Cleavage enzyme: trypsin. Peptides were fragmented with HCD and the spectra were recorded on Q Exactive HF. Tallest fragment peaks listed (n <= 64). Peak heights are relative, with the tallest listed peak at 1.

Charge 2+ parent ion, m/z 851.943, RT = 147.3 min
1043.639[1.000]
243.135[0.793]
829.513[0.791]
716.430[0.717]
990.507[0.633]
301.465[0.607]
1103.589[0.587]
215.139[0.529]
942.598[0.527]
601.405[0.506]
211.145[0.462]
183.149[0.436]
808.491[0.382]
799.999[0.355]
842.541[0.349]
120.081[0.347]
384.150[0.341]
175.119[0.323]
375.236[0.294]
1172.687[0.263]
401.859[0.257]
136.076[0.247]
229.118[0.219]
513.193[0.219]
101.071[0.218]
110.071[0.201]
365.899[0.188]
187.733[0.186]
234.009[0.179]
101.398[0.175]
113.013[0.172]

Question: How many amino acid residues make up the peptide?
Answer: 16 amino acid residues.

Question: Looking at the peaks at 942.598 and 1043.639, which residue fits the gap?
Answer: Difference 101.041, in line with threonine (T) (residue mass 101.048).

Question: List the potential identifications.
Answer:
* GAGTDEETLIDIIVTR: 0.99

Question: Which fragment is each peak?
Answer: 101.071 is a(2) | 175.119 is y(1) | 215.139 is int(TL) | 229.118 is int(ID) | 375.236 is y(3) | 384.150 is b(5)-18 | 513.193 is b(6)-18 | 601.405 is y(5) | 716.430 is y(6) | 829.513 is y(7) | 942.598 is y(8) | 1043.639 is y(9) | 1172.687 is y(10)

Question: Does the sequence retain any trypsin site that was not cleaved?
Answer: None were missed.